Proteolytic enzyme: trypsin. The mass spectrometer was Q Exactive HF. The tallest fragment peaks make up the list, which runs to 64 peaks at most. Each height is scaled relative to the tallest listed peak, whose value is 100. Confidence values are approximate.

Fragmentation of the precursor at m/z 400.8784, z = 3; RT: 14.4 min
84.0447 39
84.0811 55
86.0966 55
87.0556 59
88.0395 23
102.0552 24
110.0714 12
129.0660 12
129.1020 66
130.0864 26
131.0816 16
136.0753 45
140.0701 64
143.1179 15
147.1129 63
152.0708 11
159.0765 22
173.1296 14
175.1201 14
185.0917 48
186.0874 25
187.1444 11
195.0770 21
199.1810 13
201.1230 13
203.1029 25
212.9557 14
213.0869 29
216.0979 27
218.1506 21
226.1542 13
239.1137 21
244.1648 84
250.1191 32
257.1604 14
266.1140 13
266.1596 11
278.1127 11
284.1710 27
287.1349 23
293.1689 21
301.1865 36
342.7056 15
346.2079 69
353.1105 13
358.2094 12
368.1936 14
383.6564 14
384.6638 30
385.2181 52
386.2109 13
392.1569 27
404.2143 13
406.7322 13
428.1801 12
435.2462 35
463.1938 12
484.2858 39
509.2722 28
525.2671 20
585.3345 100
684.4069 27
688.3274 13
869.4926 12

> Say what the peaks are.
147.1129 (y1 +K), 284.1710 (y2 +H), 385.2181 (y3 +T), 484.2858 (y4 +V), 585.3345 (y5 +T), 293.1689 (y5(2+)), 684.4069 (y6 +V), 342.7056 (y6(2+)), 406.7322 (y8(2+) +GA), 869.4926 (y9 +G), 435.2462 (y9(2+)), 129.1020 (y1-H2O), 130.0864 (y1-NH3), 266.1596 (y2-H2O), 368.1936 (y3-NH3), 213.0869 (b2-H2O), 428.1801 (b5-H2O), 102.0552 (a1), 203.1029 (a2), 186.0874 (internal GGA), 216.0979 (internal TGG), 287.1349 (internal TGGA), 84.0447 (Imm-E-H2O), 84.0811 (Imm-K-NH3), 110.0714 (Imm-H)

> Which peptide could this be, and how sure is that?
ETTGGAVTVTHK 0.99

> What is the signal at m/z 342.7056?
The ion at m/z 342.7056 is y6(2+), corresponding to the last 6 residues (VTVTHK), charge 2+.

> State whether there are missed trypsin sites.
No site was missed.